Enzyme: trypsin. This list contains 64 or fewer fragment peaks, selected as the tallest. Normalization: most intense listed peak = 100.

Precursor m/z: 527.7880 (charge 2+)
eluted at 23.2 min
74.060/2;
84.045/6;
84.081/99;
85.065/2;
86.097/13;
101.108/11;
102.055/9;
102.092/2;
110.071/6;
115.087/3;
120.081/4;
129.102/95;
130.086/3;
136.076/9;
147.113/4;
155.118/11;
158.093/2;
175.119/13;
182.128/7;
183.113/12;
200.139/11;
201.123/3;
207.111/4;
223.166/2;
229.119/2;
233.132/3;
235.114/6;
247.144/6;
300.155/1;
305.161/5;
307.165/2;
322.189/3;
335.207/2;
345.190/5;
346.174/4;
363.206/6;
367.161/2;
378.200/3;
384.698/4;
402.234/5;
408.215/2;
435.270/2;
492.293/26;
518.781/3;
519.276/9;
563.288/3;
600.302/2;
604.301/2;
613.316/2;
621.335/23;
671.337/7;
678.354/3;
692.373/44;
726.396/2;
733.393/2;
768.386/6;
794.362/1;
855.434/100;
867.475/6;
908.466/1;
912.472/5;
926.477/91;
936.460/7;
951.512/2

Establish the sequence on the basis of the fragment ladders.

With a charge of 2+, the precursor at m/z 527.7880 amounts to 1053.561 Da as a neutral molecule.

Starting from water plus a proton (19.018), the y series reads from the C-terminus:
y1 175.119: +156.101 = R
y2 322.189: +147.070 = F
y3 435.270: +113.081 = L/I
y4 492.293: +57.023 = G
y5 621.335: +129.042 = E
y6 692.373: +71.038 = A
y7 855.434: +163.061 = Y
y8 926.477: +71.043 = A
What is left from the last y ion to MH+: 128.09 = K

b ions read from the N-terminal end; the starting point is a proton (1.007):
b2 200.139: +199.132 = a gap that fits A + K (order open)
b3 363.206: +163.067 = Y
b5 563.288: +200.082 = a gap that fits A + E (order open)
b7 733.393: +170.105 = a gap that fits A + V, or G + L/I (order open)
From the last b ion up to MH+ less water: 303.17 = a gap that fits F + R (order open)

The assignment is KAYAEGLFR, and calculation gives its mass as 1053.561 Da. The masses do not tell L from I, so that choice is not read from the ladders.

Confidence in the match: 99%
Assigned peaks:
84.045  imm E-H2O
84.081  imm K-NH3
86.097  imm L/I
101.108  a1
102.055  imm E
120.081  imm F
136.076  imm Y
158.093  y1-NH3
175.119  y1
182.128  b2-H2O
183.113  b2-NH3
200.139  b2
300.155  EGL internal
305.161  y2-NH3
322.189  y2
335.207  a3
345.190  b3-H2O
346.174  b3-NH3
363.206  b3
435.270  y3
492.293  y4
518.781  precursor-H2O++
519.276  precursor-NH3++
563.288  b5
604.301  y5-NH3
621.335  y5
692.373  y6
733.393  b7
855.434  y7
908.466  y8-H2O
926.477  y8